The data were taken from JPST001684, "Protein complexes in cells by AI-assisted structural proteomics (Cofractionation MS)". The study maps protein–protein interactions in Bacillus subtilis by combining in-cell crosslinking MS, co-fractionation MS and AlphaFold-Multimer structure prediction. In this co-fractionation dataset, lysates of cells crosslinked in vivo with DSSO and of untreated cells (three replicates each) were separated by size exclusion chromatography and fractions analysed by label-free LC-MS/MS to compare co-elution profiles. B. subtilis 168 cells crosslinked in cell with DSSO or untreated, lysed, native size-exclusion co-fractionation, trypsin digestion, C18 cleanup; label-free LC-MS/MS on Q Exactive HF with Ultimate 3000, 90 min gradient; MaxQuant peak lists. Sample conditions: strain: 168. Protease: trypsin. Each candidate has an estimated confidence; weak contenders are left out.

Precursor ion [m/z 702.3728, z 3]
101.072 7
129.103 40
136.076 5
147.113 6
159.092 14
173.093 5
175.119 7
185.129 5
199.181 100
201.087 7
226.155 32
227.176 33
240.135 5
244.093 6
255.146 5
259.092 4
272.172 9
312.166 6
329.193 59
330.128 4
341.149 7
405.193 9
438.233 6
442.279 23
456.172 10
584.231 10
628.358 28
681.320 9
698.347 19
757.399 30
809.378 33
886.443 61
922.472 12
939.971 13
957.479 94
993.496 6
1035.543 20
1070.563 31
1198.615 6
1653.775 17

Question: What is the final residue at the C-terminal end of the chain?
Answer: Arginine [R].

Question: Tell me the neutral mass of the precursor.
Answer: Using (m/z − 1.00728) × 3, the mass is 2104.097 Da.

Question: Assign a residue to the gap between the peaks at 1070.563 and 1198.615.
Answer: The gap is 128.052, which matches glutamine (Q), residue mass 128.059.

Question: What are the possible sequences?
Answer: LLPKPDQDQLAEEWIGPR
P(correct): 99%

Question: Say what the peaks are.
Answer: 199.181 = a2 | 957.479 = y8 | 886.443 = y7 | 329.193 = y3 | 227.176 = b2 | 226.155 = internal PK | 1070.563 = y9 | 757.399 = y6 | 628.358 = y5 | 442.279 = y4 | 1035.543 = b9 | 1653.775 = y14 | 159.092 = immonium W | 939.971 = y16(2+) | 456.172 = internal PDQD | 584.231 = internal PDQDQ | 681.320 = internal PKPDQD | 272.172 = y2 | 175.119 = y1 | 201.087 = internal AE | 101.072 = immonium Q | 341.149 = internal PDQ | 312.166 = y3-17 | 438.233 = internal PKPD | 244.093 = internal DQ | 1198.615 = y10 | 185.129 = internal LA | 255.146 = y2-17 | 173.093 = internal AE-28 | 259.092 = internal EE | 330.128 = internal AEE